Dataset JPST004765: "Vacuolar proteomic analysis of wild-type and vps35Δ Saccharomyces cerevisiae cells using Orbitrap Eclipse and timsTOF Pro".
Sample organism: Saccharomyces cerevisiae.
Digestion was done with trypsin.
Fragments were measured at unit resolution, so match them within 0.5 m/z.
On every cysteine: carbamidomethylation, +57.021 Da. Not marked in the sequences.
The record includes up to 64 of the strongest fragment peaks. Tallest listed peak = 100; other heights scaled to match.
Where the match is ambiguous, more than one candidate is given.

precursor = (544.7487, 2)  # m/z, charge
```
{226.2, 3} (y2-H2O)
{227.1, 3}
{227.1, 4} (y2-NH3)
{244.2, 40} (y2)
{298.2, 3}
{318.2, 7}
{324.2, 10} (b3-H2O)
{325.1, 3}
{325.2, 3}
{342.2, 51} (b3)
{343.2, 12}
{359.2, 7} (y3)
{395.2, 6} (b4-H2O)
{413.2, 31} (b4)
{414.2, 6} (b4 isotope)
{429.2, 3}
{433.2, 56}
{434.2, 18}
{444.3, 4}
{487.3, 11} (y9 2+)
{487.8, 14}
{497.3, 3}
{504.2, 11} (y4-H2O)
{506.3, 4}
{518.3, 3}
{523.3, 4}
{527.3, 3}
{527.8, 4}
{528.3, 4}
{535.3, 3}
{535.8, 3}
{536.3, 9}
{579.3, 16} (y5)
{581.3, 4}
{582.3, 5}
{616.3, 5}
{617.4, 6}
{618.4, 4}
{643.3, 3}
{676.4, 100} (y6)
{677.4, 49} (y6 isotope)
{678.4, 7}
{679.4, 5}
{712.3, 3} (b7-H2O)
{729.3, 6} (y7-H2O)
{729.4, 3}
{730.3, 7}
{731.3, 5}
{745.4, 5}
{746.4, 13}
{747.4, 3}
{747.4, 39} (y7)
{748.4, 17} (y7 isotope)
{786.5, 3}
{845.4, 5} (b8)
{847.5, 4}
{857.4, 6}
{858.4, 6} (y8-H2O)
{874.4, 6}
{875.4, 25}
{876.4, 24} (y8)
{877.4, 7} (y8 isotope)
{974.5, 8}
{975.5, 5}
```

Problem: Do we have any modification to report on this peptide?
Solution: No modifications to list.

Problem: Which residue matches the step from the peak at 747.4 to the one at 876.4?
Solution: A residue mass of 129.0, that of glutamate (E), matches the observed gap of 129.0.

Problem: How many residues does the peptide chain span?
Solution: It has 10 residues.

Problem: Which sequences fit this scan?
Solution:
- DPEAPGYDPK	0.99